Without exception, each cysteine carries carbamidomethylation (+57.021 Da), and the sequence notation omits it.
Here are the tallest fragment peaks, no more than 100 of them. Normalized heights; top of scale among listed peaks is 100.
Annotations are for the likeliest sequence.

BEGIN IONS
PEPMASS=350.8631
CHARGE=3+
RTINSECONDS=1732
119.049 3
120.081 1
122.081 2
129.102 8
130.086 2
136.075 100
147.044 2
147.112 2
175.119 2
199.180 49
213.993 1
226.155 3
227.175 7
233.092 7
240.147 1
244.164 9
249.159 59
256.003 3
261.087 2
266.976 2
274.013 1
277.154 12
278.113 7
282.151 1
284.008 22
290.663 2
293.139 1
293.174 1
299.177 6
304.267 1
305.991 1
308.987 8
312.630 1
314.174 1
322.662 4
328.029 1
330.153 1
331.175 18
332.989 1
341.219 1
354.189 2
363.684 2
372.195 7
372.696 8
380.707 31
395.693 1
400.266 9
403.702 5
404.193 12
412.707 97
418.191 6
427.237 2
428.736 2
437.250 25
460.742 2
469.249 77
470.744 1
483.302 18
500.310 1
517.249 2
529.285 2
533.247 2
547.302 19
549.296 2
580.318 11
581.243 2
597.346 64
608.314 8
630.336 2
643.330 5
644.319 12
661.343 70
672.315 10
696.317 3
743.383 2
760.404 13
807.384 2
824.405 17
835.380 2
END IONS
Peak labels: y1 +K at 147.112 | y2 +P at 244.164 | y3 +R at 400.266 | y4 +M(+15.99) at 547.302 | y5 +N at 661.343 | y5^2+ at 331.175 | y6 +Y at 824.405 | y6^2+ at 412.707 | y7^2+ +L at 469.249 | b2 +IL at 227.175 | y1-18 at 129.102 | y1-17 at 130.086 | y2-18 at 226.155 | y4-64 at 483.302 | y5-64 at 597.346 | y5-17 at 644.319 | y5-64^2+ at 299.177 | y5-17^2+ at 322.662 | y6-64 at 760.404 | y6-17 at 807.384 | y6-64^2+ at 380.707 | y6-17^2+ at 404.193 | y7-64^2+ at 437.250 | a2 at 199.180 | int(LY-28) at 249.159 | int(LY) at 277.154 | int(YN) at 278.113 | Imm-Y at 136.075
Candidates, best first:
1) ILYNM(+15.99)RPK [99%]
Modifications: oxidation on M5 | Monoisotopic mass: 1049.5692 Da | Precursor error: -1.6 ppm | Bond coverage: 7 of 7 | Observed mass: 1049.567 Da | Stretches of unproven order: none

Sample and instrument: Derived from Homo sapiens. The proteins underwent trypsin digestion. Fragment ions were generated by HCD.